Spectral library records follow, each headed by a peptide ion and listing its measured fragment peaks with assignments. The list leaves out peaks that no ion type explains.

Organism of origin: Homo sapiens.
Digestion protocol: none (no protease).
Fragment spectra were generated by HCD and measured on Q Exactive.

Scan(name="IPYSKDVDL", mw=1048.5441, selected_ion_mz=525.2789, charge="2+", mass_to_charge=[132.102,136.075,183.149,187.108,211.144,215.102,216.134,229.118,233.128,247.129,261.123,348.155,430.230,458.226,459.732,468.737,476.250,494.223,589.319,591.276,676.351,690.345,704.361,821.404,839.414,918.459,936.466], intensity=[0.19,0.11,0.15,0.02,0.10,0.02,0.05,0.03,0.22,0.12,0.10,0.06,0.04,0.02,0.09,1.00,0.04,0.04,0.05,0.07,0.29,0.12,0.02,0.02,0.34,0.04,0.25], label=["y1","imm(Y)","a2","int DV-CO","b2","int DV","int SK","y2-H2O","int PY-CO","y2","int PY","int PYS","int SKDV","int KDVD","b8++","y8++","int PYSK","int YSKD","y5","int PYSKD","y6","int PYSKDV","b6","y7-H2O","y7","b8","y8"])
Confidence: near certain, 99%

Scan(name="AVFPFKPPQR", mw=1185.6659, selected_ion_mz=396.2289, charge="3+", mass_to_charge=[143.118,171.113,175.119,249.145,290.504,303.177,313.193,373.224,386.724,400.229,435.253,497.283,508.786,625.377,772.446,869.502], intensity=[0.67,0.24,0.19,0.08,0.30,0.05,0.09,0.09,0.06,0.09,0.33,1.00,0.08,0.27,0.27,0.05], label=["a2","b2","y1","y4++","y7+++","y2","y5++","int PFK","y6++","y3","y7++","y4","y8++","y5","y6","y7"])
Confidence: near certain, 99%